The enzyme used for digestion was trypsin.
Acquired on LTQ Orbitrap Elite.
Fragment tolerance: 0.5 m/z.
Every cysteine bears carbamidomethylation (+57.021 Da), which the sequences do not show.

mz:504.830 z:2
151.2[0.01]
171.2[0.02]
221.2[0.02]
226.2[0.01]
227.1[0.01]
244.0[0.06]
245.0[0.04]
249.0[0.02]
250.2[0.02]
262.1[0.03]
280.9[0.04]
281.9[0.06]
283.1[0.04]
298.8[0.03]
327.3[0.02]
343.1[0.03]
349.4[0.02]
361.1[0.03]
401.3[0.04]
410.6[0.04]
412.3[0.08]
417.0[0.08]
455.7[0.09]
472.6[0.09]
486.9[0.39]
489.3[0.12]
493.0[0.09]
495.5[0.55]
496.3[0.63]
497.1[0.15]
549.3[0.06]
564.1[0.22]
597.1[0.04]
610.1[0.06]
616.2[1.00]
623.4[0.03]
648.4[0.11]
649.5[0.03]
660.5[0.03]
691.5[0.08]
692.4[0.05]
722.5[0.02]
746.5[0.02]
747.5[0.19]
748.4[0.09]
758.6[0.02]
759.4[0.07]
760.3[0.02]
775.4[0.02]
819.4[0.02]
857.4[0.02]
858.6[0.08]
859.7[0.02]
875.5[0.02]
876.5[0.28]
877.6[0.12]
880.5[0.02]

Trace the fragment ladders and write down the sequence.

Precursor (2+) at m/z 504.830: neutral mass 1007.645 Da.

Reading the y ions from the C-terminus, with water plus a proton (19.018) as the start:
y? 151.2: +132.2 = a gap, left open
y? 250.2: +99.0 = V
y? 349.4: +99.2 = V
y? 549.3: +199.9 = a gap that may be A + E, or L/I + S, or T + V (this step gives no order)
y? 648.4: +99.1 = V
y? 747.5: +99.1 = V
y? 876.5: +129.0 = E
From the final y ion to the full peptide (MH+): 132.2 = a gap, left open

b-ion ladder, read starting at the N-terminus, from a single proton (1.007):
b2 262.1: +261.1 = a gap that may be C(+57.02) + T, or F + N, or M(+15.99) + N (this step gives no order)
b? 660.5: +398.4 = a gap, left open
b? 759.4: +98.9 = V
b? 858.6: +99.2 = V
The gap from the last b ion to the whole peptide (MH+, less water) is 132.0, which corresponds to a gap, left open

Combined: [132.2]EVV[199.9]VV[132.2]. These steps give only the mass of each gap.

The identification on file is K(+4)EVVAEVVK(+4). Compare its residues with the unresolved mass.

- K(+4): calculated 132.120, observed 132.2
- AE: calculated 200.080, observed 199.9
- K(+4): calculated 132.120, observed 132.2
Total: 1007.647 Da calculated, 1007.645 Da from the precursor.

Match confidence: 99%
Marked peaks: 151.2 [y1]; 250.2 [y2]; 349.4 [y3]; 549.3 [y5]; 648.4 [y6]; 747.5 [y7]; 876.5 [y8]; 262.1 [b2]; 660.5 [b6]; 759.4 [b7]; 858.6 [b8]; 495.5 [precursor-18^2]; 649.5 [y6 M+1]; 748.4 [y7 M+1]; 760.3 [b7 M+1]; 859.7 [b8 M+1]; 877.6 [y8 M+1]